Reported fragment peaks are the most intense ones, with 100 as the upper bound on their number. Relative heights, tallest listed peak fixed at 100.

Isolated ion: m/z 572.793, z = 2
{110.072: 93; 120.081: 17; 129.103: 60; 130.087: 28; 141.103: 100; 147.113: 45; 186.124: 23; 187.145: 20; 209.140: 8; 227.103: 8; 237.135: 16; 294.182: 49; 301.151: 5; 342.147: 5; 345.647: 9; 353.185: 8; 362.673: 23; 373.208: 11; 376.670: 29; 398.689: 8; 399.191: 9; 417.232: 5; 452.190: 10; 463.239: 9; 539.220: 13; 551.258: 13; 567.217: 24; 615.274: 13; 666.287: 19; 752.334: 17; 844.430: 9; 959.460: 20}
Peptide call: [Carbamidomethyl]-KDGEQHVFK
Chance of being right: 60%
Runners-up: K[Carbamidomethyl]DGEQHVFK [30%]
The peaks do not settle the modification site.
Source protein: Complement factor B (CFB, A0A3Q2IDD2)
Assignments for the first candidate: 147.113 y1+, 294.182 y2+, 844.430 y7+, 959.460 y8+, 186.124 b1+, 301.151 b2+, 615.274 b5+, 752.334 b6+, 376.670 b6++, 129.103 y1-H2O+, 130.087 y1-NH3+, 209.140 internal-HV-CO, 237.135 internal-HV, 452.190 internal-GEQH, 110.072 Imm-H, 120.081 Imm-F

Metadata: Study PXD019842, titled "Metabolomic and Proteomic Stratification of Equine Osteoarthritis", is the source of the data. The sample analysed here came from Equus caballus. Proteolytic enzyme: trypsin. The instrument in this experiment was Q Exactive.